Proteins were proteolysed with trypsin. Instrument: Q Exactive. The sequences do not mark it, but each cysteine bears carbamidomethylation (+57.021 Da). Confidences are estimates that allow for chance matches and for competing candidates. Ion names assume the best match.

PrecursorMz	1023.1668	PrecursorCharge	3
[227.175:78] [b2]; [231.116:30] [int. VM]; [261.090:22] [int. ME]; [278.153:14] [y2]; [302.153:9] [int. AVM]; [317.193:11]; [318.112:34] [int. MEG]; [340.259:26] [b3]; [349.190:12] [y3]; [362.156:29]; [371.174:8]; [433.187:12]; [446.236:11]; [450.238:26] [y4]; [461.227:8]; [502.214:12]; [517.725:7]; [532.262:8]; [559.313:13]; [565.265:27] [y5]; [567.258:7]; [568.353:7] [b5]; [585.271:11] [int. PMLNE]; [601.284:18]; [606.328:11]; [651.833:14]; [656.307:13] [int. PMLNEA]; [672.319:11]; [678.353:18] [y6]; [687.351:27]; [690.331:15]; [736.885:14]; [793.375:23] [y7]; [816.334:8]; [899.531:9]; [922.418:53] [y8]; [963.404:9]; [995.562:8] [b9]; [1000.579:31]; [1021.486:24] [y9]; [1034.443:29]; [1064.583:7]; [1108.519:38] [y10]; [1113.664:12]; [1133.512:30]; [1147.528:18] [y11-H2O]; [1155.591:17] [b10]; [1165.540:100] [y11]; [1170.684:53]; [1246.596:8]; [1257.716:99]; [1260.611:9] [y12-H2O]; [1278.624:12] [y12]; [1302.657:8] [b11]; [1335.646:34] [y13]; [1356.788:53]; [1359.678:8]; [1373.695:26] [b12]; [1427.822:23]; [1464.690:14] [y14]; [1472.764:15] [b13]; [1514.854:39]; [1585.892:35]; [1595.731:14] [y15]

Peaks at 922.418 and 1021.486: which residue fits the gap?
The step is 99.068; valine (V) has residue mass 99.068 and matches it.

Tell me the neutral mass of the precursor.
Result 3066.479 Da; calc: (m/z − 1.00728) × 3.

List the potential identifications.
ILIPMLNEACFAVMEGLGSVEDIDTAMK
Probability: 0.99

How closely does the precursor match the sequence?
The theoretical m/z is 1023.1668, which gives an error of 0.0 ppm.